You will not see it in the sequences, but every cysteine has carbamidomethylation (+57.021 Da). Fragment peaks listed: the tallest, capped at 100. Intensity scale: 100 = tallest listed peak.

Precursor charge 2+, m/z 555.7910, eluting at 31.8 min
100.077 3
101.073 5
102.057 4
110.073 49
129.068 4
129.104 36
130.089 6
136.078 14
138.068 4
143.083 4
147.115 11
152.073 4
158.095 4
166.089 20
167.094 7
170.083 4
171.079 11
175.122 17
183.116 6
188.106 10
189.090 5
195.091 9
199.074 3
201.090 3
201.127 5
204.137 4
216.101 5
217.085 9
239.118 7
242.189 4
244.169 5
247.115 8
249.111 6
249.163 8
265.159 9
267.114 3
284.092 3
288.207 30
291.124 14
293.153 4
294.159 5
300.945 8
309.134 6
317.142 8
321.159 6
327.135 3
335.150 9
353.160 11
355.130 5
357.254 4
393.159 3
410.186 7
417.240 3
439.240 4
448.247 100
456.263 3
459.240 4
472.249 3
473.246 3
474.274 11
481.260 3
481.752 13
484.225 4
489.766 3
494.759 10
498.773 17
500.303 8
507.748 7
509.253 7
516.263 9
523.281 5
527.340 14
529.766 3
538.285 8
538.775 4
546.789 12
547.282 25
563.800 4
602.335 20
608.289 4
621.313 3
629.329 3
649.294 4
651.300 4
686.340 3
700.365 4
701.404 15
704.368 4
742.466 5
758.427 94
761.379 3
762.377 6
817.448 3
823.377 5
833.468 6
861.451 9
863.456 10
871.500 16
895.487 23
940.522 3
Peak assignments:
175.122	y1
288.207	y2
474.274	y4
602.335	y5
701.404	y6
758.427	y7
895.487	y8
448.247	y8^2
498.773	y9^2
216.101	b2
353.160	b3
410.186	b4
509.253	b5
823.377	b8
158.095	y1-NH3
456.263	y4-H2O
439.240	y8-H2O^2
489.766	y9-H2O^2
199.074	b2-NH3
335.150	b3-H2O
393.159	b4-NH3
188.106	a2
481.260	a5
546.789	prec-H2O^2
547.282	prec-NH3^2
167.094	internal HG-CO
195.091	internal HG
239.118	internal TH
294.159	internal HGV
101.073	immonium Q
102.057	immonium E
110.073	immonium H
Proposed sequence: NTHGVQGELR
Assignment confidence: 99%
Calculated mass: 1109.5578 Da; Intensity explained: 54%; Cleavages seen: 8 of 9; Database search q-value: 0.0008; Peptide ends: one end was not made by the enzyme

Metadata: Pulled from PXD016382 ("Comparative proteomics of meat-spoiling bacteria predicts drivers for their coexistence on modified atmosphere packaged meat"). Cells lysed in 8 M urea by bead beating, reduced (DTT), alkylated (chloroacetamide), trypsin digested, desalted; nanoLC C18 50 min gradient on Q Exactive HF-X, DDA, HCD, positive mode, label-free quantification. The sample: material: bacterial cells; medium: meat simulation medium; time: exponential growth phase. Enzyme used for proteolysis: trypsin. The instrument was Q Exactive HF-X, and the fragmentation method was HCD.